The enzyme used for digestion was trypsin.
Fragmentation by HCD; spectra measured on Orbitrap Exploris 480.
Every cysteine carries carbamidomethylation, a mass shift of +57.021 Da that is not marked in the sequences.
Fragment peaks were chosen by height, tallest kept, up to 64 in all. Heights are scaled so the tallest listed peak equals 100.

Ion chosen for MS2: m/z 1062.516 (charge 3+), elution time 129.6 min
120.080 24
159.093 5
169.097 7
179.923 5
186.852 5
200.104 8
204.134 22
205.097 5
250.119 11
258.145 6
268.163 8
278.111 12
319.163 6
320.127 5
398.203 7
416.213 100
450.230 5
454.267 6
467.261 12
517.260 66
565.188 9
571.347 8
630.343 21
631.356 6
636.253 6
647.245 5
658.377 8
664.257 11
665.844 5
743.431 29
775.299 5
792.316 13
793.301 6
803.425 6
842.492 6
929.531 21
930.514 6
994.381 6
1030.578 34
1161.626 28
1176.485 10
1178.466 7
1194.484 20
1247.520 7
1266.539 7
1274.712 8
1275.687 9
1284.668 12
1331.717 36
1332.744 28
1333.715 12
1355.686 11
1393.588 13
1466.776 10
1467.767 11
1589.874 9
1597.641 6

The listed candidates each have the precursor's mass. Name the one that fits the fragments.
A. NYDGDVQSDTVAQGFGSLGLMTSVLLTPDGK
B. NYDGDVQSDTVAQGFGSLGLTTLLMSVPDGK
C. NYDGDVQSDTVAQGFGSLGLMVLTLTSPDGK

Candidate A: NYDGDVQSDTVAQGFGSLGLMTSVLLTPDGK. Matched b and y ions: 19 for A, 14 for B and 14 for C.

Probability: 0.99
Marked peaks: y4 416.213; y5 517.260; y13 1331.717; y10 1030.578; y7 743.431; y11 1161.626; imm. F 120.080; y2 204.134; y6 630.343; y9 929.531; b11 1194.484; b13 1393.588; b7 792.316; b2 278.111; a2 250.119; b6 664.257; b11-H2O 1176.485; b5 565.188; y12 1274.712; int(AQ) 200.104; b12-H2O 1247.520; y4-H2O 398.203; y3 319.163; y8 842.492; int(GSL) 258.145; b9 994.381; b7-NH3 775.299; int(MTS) 320.127; int(GF) 205.097